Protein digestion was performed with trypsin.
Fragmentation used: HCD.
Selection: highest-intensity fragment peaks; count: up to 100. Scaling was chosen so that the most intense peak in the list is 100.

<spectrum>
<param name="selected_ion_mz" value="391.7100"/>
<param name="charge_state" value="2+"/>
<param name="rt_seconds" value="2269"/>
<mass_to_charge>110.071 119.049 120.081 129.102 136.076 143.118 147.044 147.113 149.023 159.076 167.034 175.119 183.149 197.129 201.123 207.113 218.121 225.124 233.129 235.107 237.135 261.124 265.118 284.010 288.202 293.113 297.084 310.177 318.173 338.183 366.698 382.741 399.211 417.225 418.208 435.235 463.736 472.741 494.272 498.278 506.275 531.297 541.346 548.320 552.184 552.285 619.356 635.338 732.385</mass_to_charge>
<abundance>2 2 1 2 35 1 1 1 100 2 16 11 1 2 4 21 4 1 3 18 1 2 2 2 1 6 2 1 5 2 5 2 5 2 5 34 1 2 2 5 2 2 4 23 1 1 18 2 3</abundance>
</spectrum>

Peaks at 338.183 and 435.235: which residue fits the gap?
Taking the difference yields 97.052, in agreement with proline (P), residue mass 97.053.

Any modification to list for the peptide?
Negative.

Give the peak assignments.
  175.119 y1 +R
  338.183 y2 +Y
  435.235 y3 +P
  548.320 y4 +L
  619.356 y5 +A
  235.107 b2 +YA
  417.225 y3-H2O
  418.208 y3-NH3
  531.297 y4-NH3
  207.113 a2
  233.129 int. PY-CO
  261.124 int. PY
  136.076 Imm-Y

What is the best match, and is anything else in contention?
YALPYR [highly likely, 90%]

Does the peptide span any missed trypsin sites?
No site was missed.